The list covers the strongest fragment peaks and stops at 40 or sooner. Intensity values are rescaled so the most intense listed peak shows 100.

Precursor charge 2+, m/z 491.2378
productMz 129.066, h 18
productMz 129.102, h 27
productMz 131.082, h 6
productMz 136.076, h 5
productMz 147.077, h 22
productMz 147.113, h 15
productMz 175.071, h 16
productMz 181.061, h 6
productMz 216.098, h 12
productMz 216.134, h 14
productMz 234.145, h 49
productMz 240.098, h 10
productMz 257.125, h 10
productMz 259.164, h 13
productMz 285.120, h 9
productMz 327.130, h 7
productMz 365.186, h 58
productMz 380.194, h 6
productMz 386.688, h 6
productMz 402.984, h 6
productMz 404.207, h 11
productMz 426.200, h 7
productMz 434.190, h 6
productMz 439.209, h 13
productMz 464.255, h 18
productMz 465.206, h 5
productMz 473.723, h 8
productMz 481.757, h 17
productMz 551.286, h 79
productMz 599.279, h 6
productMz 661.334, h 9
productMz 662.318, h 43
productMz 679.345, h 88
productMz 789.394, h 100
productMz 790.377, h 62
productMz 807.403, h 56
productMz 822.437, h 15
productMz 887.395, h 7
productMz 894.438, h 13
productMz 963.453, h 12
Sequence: SSQQSVMSK, 0.99
Modifications: none | Formula: C38H68N12O16S | Theoretical neutral mass: 980.4597 Da | Mass error: +1.4 ppm | Intensity explained: 82% | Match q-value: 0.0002 | Protein: Protein mono-ADP-ribosyltransferase PARP14 (PARP14, Q460N5) | Residues the ladder does not order: none
Assignments:
| m/z | ion |
|---|---|
| 129.102 | y1-18 |
| 147.077 | a2 |
| 147.113 | y1 |
| 175.071 | b2 |
| 216.098 | int(SQ) |
| 216.134 | y2-18 |
| 234.145 | y2 |
| 257.125 | int(QQ) |
| 285.120 | b3-18 |
| 365.186 | y3 |
| 404.207 | y7^2 |
| 439.209 | y8-17^2 |
| 464.255 | y4 |
| 551.286 | y5 |
| 599.279 | b6-18 |
| 661.334 | y6-18 |
| 662.318 | y6-17 |
| 679.345 | y6 |
| 789.394 | y7-18 |
| 790.377 | y7-17 |
| 807.403 | y7 |
| 894.438 | y8 |

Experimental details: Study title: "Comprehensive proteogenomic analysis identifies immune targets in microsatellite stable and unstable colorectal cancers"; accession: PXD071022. The sample is from Homo sapiens. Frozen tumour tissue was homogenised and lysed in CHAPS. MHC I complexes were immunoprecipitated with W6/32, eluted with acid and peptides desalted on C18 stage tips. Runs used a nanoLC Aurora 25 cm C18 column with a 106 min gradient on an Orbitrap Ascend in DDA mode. Experimental condition: material: primary tumor tissue (colon); clinical group: colorectal adenocarcinoma; extract: HLA class I peptides (W6/32 immunoprecipitation). The analysis was done without digesting the sample with a protease. Run on Orbitrap Ascend.